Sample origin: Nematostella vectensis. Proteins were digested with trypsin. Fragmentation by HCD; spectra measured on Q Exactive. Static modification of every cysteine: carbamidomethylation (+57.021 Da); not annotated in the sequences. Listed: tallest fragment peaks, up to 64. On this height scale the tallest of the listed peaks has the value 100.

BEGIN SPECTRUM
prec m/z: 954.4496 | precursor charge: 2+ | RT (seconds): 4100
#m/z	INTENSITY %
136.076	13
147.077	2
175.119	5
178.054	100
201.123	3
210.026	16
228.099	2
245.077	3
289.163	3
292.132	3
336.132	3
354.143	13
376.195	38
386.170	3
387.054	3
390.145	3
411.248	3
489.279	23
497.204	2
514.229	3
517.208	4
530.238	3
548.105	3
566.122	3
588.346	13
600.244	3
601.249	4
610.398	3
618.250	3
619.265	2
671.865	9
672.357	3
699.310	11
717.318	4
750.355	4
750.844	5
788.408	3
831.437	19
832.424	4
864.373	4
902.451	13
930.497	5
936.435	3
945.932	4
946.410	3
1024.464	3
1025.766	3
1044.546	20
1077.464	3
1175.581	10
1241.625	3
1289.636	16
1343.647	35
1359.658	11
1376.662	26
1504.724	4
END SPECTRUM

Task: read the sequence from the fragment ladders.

Precursor m/z = 954.4496, charge = 2+, neutral mass = 1906.885 Da.

y ladder, starting at 19.018 for water plus a proton, read from the C-terminus:
y1 175.119: +156.101 = R
y2 289.163: +114.044 = N
y3 376.195: +87.032 = S
y4 489.279: +113.084 = L/I
y5 588.346: +99.067 = V
y7 831.437: +243.091 = a gap that fits D + Q, or E + N, or G + W (order open)
y8 930.497: +99.060 = V
y9 1044.546: +114.049 = N
y10 1175.581: +131.035 = M
y11 1289.636: +114.055 = N
y12 1376.662: +87.026 = S
y13 1504.724: +128.062 = Q
End of the y ladder to MH+: 403.17 = a stretch of undetermined residues

Beginning at a proton (1.007), read the b ions from the N-terminus:
b? 619.265: +618.258 = a stretch of undetermined residues
b? 1077.464: +458.199 = a stretch of undetermined residues

Together the steps give [gap 403.17]QSNMNV[gap 243.091]VLSNR, with each open stretch written as its mass. L stands for leucine or isoleucine, which have the same mass.

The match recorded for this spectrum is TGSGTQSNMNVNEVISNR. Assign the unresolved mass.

403.17 Da is TGSGT, whose residues add up to 403.170.
243.091 Da is NE, whose residues add up to 243.086.
Calculated mass 1906.880 Da; observed 1906.885 Da.

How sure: confident
What each peak is:
175.12	y1
201.12	internal-IS
228.10	b3-H2O
289.16	y2
376.20	y3
386.17	b5-H2O
489.28	y4
514.23	b6-H2O
588.35	y5
601.25	b7-H2O
619.27	b7
831.44	y7
930.50	y8
945.93	p-NH3++
1044.55	y9
1077.46	b11
1175.58	y10
1289.64	y11
1376.66	y12
1504.72	y13